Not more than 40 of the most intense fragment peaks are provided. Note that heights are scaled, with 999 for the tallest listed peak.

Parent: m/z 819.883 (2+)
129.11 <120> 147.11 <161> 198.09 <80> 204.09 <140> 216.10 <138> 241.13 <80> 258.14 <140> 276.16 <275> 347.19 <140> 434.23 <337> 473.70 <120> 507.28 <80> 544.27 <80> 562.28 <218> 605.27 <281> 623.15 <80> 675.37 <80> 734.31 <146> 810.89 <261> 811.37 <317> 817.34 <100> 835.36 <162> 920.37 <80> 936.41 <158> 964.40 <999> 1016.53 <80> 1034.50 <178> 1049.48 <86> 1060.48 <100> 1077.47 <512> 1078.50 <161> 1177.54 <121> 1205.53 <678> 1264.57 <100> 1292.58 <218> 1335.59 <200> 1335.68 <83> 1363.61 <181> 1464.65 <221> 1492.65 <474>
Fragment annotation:
y1 +K	147.11
y2 +E	276.16
y3 +A	347.19
y4 +S	434.23
y5 +Q	562.28
y6 +I	675.37
y9 +ETE	1034.50
b5	605.27
b6 +E	734.31
b7 +T	835.36
b8 +E	964.40
b9 +I	1077.47
b10 +Q	1205.53
b11 +S	1292.58
b12 +A	1363.61
b13 +E	1492.65
y2-H2O	258.14
y5-H2O	544.27
y12-H2O	1335.59
y13-H2O	1464.65
b7-H2O	817.34
b8-H2O++	473.70
b9-NH3	1060.48
a8	936.41
precursor-H2O++	810.89
precursor-NH3++	811.37
int(QS-H2O)	198.09
int(QS)	216.10
Candidates:
#1 REGFDETEIQSAEK - high
Mods: none | Molecular formula: C68H107N19O28 | Explained intensity: 85% | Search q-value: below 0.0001 | Precursor neutral mass: 1637.751 Da

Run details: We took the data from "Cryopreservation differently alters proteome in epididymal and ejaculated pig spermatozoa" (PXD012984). Organism of origin: Sus scrofa domesticus. Sample details: material: spermatozoa. The proteins were cleaved with trypsin. Data were collected on TripleTOF 5600.